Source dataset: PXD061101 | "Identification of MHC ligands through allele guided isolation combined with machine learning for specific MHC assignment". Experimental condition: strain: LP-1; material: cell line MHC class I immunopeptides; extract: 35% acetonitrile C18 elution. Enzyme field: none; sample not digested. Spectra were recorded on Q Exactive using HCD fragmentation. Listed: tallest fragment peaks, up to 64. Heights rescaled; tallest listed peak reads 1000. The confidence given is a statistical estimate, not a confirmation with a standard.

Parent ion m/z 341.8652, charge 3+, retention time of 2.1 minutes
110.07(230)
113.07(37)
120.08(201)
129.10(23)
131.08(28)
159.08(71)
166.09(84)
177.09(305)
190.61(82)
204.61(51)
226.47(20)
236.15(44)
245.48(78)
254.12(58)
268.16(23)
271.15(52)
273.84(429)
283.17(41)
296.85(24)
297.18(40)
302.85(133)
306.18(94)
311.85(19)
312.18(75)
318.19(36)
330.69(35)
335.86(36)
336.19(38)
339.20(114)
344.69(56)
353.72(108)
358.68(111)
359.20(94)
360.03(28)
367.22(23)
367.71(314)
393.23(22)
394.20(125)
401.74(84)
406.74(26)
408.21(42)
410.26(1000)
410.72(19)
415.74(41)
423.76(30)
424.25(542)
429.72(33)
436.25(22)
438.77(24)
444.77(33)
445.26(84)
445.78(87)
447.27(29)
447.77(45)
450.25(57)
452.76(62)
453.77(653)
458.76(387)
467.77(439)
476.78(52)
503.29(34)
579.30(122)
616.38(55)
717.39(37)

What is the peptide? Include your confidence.
NRHLRGLSA (near certain)

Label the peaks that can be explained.
immonium H at 110.07; y2-H2O at 159.08; y2 at 177.09; b3++ at 204.61; b2-NH3 at 254.12; b2 at 271.15; b5-NH3++ at 330.69; prec-H2O+++ at 335.86; prec-NH3+++ at 336.19; b5++ at 339.20; b6-NH3++ at 359.20; b6++ at 367.71; b3 at 408.21; b7-NH3++ at 415.74; b7++ at 424.25; b8-H2O++ at 458.76; b8++ at 467.77; y5 at 503.29; y6 at 616.38; b6-NH3 at 717.39

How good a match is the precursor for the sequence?
The deviation from the calculated m/z of 341.8651 is +0.4 ppm.